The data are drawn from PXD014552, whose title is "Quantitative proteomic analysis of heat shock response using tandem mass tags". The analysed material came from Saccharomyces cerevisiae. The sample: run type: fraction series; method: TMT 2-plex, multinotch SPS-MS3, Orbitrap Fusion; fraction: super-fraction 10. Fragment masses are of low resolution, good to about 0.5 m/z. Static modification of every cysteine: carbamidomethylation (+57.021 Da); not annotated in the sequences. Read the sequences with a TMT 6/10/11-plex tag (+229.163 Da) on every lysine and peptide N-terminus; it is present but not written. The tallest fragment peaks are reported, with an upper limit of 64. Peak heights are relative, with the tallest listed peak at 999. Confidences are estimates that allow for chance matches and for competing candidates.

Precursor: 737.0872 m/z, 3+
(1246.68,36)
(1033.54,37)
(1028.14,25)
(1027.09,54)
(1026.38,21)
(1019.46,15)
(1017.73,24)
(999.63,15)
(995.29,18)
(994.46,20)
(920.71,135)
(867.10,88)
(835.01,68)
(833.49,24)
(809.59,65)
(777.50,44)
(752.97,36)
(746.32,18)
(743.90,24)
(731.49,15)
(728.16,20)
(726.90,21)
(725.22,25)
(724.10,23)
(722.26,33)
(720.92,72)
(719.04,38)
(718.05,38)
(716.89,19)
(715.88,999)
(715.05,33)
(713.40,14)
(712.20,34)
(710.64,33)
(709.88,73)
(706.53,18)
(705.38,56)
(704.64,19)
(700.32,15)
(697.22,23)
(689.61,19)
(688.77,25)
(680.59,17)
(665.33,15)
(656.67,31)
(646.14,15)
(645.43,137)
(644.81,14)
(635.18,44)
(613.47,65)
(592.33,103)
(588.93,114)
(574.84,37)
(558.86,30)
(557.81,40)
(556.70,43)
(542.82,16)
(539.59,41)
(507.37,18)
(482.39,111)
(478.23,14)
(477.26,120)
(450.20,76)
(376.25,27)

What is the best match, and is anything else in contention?
NKM[Oxidation]DNVISQLDTK (confidence 99%)

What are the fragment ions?
645.43 b7++ | 477.26 y2 | 588.93 b6++ | 482.39 b4++ | 592.33 y3 | 867.10 b11++ | 809.59 b10++ | 705.38 y4 | 1033.54 y7 | 752.97 b9++ | 1246.68 y9 | 376.25 y1 | 688.77 b8++ | 833.49 y5 | 706.53 y4 isotope | 478.23 y2 isotope

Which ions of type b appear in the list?
b4, b6, b7, b8, b9, b10 and b11.

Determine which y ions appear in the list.
y1, y2, y3, y4, y5, y7 and y9.